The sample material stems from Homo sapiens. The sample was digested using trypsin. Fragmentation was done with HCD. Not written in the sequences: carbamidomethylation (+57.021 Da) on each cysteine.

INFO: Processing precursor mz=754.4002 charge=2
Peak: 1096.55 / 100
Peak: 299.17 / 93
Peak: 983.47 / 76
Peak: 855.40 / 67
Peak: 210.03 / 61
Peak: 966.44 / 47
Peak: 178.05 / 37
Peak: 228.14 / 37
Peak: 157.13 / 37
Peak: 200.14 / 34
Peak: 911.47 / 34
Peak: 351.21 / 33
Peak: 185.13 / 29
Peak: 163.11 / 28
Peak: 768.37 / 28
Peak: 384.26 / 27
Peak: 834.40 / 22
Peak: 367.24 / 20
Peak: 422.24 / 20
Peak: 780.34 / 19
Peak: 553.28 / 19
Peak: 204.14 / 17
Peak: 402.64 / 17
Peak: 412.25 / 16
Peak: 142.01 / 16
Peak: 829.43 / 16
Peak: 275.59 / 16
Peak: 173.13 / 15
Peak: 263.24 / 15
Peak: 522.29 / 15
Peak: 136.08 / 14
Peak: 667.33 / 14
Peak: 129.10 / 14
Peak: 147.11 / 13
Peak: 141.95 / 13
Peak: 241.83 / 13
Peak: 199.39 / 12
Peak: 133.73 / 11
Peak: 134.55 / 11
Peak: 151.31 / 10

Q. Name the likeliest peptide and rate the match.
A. ALNILQSTNMAFGK
Probability: 99%

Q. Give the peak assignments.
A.
1096.55 → y10
299.17 → b3
983.47 → y9
855.40 → y8
966.44 → y9-NH3
228.14 → internal-LN
157.13 → a2
200.14 → internal-LN-CO
351.21 → y3
185.13 → b2
768.37 → y7
384.26 → a4
422.24 → y4
553.28 → y5
204.14 → y2
412.25 → b4
667.33 → y6
129.10 → y1-H2O
147.11 → y1

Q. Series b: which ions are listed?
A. b2, b3 and b4.